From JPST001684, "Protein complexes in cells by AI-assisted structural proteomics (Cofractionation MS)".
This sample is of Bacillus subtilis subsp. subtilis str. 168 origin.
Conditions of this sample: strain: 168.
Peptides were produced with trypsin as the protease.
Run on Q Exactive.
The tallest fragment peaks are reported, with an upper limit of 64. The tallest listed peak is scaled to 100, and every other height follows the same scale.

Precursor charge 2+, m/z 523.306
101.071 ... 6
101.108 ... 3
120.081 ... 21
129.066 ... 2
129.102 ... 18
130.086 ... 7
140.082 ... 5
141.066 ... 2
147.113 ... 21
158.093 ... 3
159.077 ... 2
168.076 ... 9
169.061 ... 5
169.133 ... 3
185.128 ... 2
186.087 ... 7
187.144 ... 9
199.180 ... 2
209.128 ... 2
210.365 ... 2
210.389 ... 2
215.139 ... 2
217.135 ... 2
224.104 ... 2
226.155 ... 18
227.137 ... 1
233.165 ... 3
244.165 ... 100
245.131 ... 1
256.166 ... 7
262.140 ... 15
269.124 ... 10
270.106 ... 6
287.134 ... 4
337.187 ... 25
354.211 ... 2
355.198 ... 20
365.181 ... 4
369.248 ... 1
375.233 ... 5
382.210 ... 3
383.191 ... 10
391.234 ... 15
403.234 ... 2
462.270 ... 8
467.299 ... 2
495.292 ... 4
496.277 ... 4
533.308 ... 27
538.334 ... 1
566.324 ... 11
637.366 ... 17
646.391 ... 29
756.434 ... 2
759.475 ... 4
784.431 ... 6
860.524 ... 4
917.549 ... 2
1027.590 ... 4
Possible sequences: {"QGTILAAFPK": "99%"}
PTMs: none | Matched intensity: 79% | Bonds covered: 9 of 9 | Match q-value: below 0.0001 | Protein's organism: Bacillus subtilis | Neutral mass: 1044.597 Da | Order taken from the database: none
Ions assigned:
147.113 → y1 +K
244.165 → y2 +P
391.234 → y3 +F
462.270 → y4 +A
533.308 → y5 +A
646.391 → y6 +L
759.475 → y7 +I
860.524 → y8 +T
917.549 → y9 +G
186.087 → b2 +QG
287.134 → b3 +T
129.102 → y1-H2O
130.086 → y1-NH3
226.155 → y2-H2O
227.137 → y2-NH3
168.076 → b2-H2O
169.061 → b2-NH3
269.124 → b3-H2O
270.106 → b3-NH3
382.210 → b4-H2O
383.191 → b4-NH3
495.292 → b5-H2O
496.277 → b5-NH3
566.324 → b6-H2O
637.366 → b7-H2O
784.431 → b8-H2O
101.071 → a1
158.093 → a2
141.066 → int(GT-H2O)
159.077 → int(GT)
185.128 → int(LA)
187.144 → int(TI-CO)
215.139 → int(TI)
256.166 → int(LAA)
369.248 → int(ILAA)
403.234 → int(LAAF)
101.108 → K immonium
120.081 → F immonium